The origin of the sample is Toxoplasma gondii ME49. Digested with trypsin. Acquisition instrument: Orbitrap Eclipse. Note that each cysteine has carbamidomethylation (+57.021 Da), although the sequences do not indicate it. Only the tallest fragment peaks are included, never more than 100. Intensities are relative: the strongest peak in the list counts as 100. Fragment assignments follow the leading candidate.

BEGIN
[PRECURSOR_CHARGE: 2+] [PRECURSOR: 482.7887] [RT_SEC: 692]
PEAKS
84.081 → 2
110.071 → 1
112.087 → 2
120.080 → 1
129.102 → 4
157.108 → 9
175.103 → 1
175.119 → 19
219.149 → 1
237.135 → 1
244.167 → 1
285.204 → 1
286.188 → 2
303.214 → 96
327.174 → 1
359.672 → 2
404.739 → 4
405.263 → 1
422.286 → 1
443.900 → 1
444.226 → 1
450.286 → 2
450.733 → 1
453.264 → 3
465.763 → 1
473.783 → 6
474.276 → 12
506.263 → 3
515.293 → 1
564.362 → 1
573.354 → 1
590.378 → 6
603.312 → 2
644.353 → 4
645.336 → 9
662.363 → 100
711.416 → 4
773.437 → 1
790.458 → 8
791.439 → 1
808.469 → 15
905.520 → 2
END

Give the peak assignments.
y1 +R at 175.119; y2 +K at 303.214; y4 +PD at 515.293; y6 +PV at 711.416; y7 +P at 808.469; y7++ at 404.739; b4 at 450.286; b6 +PD at 662.363; b7 +K at 790.458; y1-H2O at 157.108; y2-H2O at 285.204; y2-NH3 at 286.188; y7-NH3 at 791.439; b2-NH3 at 237.135; b6-H2O at 644.353; b6-NH3 at 645.336; b7-NH3 at 773.437; a4 at 422.286; precursor-H2O++ at 473.783; precursor-NH3++ at 474.276; int PPVPD at 506.263; imm K-NH3 at 84.081; imm R-NH3 at 112.087

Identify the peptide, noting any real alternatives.
1. RPPVPDKR	secure, 99%

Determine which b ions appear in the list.
b4, b6 and b7.